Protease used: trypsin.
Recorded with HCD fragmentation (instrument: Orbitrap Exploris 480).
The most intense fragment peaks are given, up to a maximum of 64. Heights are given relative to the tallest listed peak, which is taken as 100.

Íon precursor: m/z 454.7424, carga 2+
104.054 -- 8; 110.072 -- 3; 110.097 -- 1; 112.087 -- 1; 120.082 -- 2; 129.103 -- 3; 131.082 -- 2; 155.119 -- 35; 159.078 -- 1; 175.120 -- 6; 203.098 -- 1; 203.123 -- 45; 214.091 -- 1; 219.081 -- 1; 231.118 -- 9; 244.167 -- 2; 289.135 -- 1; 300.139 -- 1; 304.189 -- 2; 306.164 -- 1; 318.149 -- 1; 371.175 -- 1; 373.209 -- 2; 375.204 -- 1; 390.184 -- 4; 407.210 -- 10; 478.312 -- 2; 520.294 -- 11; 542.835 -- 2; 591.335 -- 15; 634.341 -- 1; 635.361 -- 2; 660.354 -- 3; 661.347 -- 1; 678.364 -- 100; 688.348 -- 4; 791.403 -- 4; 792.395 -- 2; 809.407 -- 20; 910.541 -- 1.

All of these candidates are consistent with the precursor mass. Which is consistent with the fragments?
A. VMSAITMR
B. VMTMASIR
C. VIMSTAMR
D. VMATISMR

Which one? A, VMSAITMR.

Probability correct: 0.99
Identified fragments: 175.120 -> y1, 306.164 -> y2, 407.210 -> y3, 520.294 -> y4, 591.335 -> y5, 678.364 -> y6, 809.407 -> y7, 231.118 -> b2, 318.149 -> b3, 289.135 -> y2-NH3, 390.184 -> y3-NH3, 660.354 -> y6-H2O, 791.403 -> y7-H2O, 300.139 -> b3-H2O, 371.175 -> b4-H2O, 203.123 -> a2, 131.082 -> int(SA-CO), 159.078 -> int(SA), 219.081 -> int(MS), 373.209 -> int(SAIT), 104.054 -> imm. M, 112.087 -> imm. R-NH3